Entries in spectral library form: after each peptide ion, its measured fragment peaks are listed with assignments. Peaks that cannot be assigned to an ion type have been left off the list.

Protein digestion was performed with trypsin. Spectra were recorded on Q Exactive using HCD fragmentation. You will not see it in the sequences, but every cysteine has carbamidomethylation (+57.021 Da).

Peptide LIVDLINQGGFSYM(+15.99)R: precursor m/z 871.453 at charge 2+
120.0808, int 0.143 [imm(F)]
136.0755, int 0.132 [imm(Y)]
175.1188, int 0.151 [y1]
185.1647, int 0.219 [int. IV-CO]
199.1803, int 1.000 [a2]
201.1231, int 0.118 [int. DL-CO]
213.1595, int 0.141 [int. IV]
227.1751, int 0.931 [b2]
229.1181, int 0.186 [int. DL]
328.1862, int 0.519 [int. IVD]
342.2020, int 0.284 [int. DLI]
413.2751, int 0.129 [a4]
441.2702, int 0.665 [b4]
526.3596, int 0.111 [a5]
554.3544, int 0.244 [b5]
572.2487, int 0.116 [y4]
769.3607, int 0.362 [y7-CH4SO]
833.3594, int 0.370 [y7]
897.4214, int 0.186 [y8-CH4SO]
961.4194, int 0.167 [y8]
1011.4631, int 0.744 [y9-CH4SO]
1075.4614, int 0.508 [y9]
1124.5475, int 0.409 [y10-CH4SO]
1188.5450, int 0.217 [y10]
1237.6299, int 0.123 [y11-CH4SO]
1352.6581, int 0.254 [y12-CH4SO]
1416.6582, int 0.145 [y12]
1451.7256, int 0.167 [y13-CH4SO]
1515.7241, int 0.103 [y13]
P(correct): 0.99